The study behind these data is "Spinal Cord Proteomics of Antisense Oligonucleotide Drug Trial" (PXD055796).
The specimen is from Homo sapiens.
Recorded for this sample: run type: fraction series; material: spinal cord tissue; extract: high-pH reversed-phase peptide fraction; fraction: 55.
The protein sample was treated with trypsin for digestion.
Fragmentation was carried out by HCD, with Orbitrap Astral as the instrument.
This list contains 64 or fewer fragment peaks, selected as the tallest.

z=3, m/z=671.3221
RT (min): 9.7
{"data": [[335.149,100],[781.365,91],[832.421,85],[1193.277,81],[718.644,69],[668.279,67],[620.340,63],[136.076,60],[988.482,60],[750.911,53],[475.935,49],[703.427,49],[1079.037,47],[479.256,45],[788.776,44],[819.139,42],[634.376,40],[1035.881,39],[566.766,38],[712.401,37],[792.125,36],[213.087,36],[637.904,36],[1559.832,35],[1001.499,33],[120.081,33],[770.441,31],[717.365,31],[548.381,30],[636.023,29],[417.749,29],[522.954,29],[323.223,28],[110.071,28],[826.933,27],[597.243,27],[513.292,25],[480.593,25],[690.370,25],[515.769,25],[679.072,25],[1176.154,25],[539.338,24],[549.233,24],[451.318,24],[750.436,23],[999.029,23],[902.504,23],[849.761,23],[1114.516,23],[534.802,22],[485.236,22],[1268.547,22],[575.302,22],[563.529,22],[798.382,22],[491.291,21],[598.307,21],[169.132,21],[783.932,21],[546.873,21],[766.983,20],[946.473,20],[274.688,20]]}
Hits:
1) [+304.2071]-WEPDENGVIAFDC[+57.0215]R [0.99]
Modifications: a TMTpro tag on the N-terminus and carbamidomethylation on C13; Precursor mass error: +0.7 ppm; Bonds covered: 7 of 13; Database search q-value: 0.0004; Protein: Voltage-dependent calcium channel subunit alpha-2/delta-3 (CACNA2D3, Q8IZS8); Measured neutral mass: 2010.944 Da
Identified fragments: 335.15 [y2], 597.24 [y4], 668.28 [y5], 781.37 [y6], 491.29 [b1], 620.34 [b2], 832.42 [b4], 1114.52 [b7-18], 120.08 [immonium F]